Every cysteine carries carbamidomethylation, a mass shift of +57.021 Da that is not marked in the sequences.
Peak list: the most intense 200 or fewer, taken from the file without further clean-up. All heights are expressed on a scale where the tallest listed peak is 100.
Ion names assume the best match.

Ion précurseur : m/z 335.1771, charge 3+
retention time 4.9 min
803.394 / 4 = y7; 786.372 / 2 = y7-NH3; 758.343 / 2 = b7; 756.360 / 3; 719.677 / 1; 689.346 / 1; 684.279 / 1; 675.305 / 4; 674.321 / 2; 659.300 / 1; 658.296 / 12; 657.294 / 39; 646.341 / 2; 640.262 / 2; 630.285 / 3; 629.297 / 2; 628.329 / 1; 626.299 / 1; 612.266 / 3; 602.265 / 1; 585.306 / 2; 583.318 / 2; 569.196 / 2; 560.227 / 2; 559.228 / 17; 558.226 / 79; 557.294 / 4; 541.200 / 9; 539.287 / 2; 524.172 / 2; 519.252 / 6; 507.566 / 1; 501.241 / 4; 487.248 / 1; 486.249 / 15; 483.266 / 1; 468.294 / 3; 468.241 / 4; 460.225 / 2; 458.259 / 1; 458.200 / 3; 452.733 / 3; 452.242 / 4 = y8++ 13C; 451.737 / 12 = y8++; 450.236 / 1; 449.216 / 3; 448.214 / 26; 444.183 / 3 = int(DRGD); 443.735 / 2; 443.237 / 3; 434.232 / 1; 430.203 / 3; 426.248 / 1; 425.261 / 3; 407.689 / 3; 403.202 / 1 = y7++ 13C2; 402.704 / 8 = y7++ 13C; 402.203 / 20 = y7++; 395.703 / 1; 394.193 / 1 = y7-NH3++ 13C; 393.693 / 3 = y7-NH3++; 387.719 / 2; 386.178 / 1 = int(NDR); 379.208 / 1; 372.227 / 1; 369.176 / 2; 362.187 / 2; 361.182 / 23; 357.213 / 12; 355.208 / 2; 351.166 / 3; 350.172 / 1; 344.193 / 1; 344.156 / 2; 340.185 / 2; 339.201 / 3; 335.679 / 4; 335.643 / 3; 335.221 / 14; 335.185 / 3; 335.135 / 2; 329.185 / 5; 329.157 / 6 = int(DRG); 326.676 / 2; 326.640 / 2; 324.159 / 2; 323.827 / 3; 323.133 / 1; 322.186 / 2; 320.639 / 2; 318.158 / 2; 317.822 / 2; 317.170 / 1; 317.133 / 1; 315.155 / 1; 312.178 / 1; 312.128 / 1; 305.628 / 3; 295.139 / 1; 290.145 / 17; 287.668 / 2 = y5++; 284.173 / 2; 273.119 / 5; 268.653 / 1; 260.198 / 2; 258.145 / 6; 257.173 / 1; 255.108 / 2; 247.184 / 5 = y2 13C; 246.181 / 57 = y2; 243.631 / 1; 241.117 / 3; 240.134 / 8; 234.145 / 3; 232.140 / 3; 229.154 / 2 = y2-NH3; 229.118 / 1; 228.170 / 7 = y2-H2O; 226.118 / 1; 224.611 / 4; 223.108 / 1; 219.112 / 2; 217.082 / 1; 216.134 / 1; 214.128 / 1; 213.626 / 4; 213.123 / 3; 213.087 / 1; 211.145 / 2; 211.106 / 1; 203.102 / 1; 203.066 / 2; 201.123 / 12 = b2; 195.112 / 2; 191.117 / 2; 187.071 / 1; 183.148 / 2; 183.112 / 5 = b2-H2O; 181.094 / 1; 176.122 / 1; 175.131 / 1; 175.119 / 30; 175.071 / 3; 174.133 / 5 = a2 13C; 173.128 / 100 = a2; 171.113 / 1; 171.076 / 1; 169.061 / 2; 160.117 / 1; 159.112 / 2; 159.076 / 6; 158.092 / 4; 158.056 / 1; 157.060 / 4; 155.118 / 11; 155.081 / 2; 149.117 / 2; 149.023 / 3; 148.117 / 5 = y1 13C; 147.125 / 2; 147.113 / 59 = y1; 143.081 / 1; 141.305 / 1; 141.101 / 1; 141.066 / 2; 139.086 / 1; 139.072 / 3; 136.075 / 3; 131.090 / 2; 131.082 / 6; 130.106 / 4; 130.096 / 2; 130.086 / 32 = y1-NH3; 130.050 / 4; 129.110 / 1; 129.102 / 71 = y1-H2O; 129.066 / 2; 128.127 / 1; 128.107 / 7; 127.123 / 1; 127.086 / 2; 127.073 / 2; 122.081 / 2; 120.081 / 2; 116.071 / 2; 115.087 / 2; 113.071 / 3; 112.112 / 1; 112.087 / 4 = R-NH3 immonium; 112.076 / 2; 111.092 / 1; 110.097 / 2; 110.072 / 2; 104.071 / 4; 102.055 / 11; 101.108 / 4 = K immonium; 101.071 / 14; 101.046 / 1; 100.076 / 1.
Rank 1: TVNDRGDVK (very likely, 95%)
Molecular formula: C40H70N14O16; Theoretical neutral mass: 1002.5094 Da; Precursor mass error: +0.0 ppm; Share of listed intensity explained: 39%; Precursor neutral mass: 1002.509 Da; Stretches of unproven order: N3-D4, R5-D7

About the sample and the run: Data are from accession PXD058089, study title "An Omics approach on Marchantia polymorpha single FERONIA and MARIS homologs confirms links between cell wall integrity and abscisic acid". The sample was sourced from Marchantia polymorpha. The sample: run type: fraction series; material: thallus with rhizoids; pooled conditions: Tak-1, Tak-2, Mpfer-1, Mpmri-1; extract: strong cation exchange fractionation; fraction: SCX fraction 6. Digestion was done with trypsin. The instrument was Q Exactive Plus, and the fragmentation method was HCD.